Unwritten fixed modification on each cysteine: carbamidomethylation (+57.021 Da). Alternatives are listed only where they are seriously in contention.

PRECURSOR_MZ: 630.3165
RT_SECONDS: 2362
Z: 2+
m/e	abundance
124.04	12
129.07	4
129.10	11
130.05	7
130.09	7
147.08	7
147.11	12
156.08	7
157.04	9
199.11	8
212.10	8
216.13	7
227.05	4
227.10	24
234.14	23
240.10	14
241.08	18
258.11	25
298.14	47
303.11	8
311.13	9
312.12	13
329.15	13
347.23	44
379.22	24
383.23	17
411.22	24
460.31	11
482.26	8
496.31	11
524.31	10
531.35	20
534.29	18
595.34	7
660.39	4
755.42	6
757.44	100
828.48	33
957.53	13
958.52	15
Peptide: (carb)-MQEAPEAILSK (confident, 99%)
Mods: carbamylation on the N-terminus | Elemental formula: C53H90N14O19S | Calculated monoisotopic mass: 1258.6227 Da | Cleavages seen: 9 of 10 | Taxon: Homo sapiens | Stretches of unproven order: M1-Q2
Assigned peaks: 147.11 y1; 234.14 y2; 347.23 y3; 460.31 y4; 531.35 y5; 660.39 y6; 757.44 y7; 379.22 y7^2; 828.48 y8; 957.53 y9; 303.11 b2; 129.10 y1-H2O; 130.09 y1-NH3; 216.13 y2-H2O; 534.29 y10-H2O^2; 199.11 internal PE-CO; 227.10 internal PE; 240.10 internal QE-H2O; 258.11 internal QE; 298.14 internal EAP; 311.13 internal QEA-H2O; 329.15 internal QEA; 411.22 internal PEAI; 524.31 internal PEAIL

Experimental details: This one is from Homo sapiens. Peptide fragmentation: HCD.